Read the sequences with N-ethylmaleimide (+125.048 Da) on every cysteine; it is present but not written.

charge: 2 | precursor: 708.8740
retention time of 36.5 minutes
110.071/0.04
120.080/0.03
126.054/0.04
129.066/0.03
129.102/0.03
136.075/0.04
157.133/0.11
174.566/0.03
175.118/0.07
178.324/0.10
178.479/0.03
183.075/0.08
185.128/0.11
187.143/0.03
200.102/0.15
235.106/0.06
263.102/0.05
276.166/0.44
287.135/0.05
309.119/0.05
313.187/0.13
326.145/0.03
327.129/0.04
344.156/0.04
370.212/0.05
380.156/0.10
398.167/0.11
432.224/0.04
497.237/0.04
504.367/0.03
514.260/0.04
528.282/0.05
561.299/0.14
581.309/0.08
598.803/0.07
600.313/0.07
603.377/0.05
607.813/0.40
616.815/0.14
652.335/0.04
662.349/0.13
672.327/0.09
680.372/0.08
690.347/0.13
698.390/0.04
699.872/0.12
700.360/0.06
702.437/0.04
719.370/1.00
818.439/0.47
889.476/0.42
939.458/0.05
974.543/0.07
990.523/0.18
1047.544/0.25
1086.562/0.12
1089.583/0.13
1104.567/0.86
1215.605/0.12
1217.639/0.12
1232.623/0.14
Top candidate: LAQGGTAVGTGLN[+0.9840]TR (confidence 0.99)
Calculated monoisotopic mass: 1415.7369 Da
Bonds covered: 12 of 14
Stretches of unproven order: G11-N13
Peak labels: 157.133 [a2], 175.118 [y1], 185.128 [b2], 200.102 [internal-AQ], 276.166 [y2], 287.135 [internal-GGTA], 313.187 [b3], 344.156 [internal-QGGT], 370.212 [b4], 528.282 [b6], 561.299 [y5], 581.309 [b7-H2O], 607.813 [y13-H2O^2], 616.815 [y13^2], 652.335 [y14^2], 662.349 [y6], 680.372 [b8-H2O], 698.390 [b8], 699.872 [p-H2O^2], 700.360 [p-NH3^2], 719.370 [y7], 818.439 [y8], 889.476 [y9], 990.523 [y10], 1047.544 [y11], 1086.562 [y12-H2O], 1104.567 [y12], 1215.605 [y13-NH3], 1232.623 [y13]

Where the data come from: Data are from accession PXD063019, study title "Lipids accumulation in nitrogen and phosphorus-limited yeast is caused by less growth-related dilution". Organisms in this study: Yarrowia lipolytica and Rhodotorula toruloides. Experimental condition: strain: IFO0880; material: cells; method: label-free data-dependent acquisition, Orbitrap Fusion Lumos. Enzyme: trypsin. The spectra were recorded with HCD fragmentation.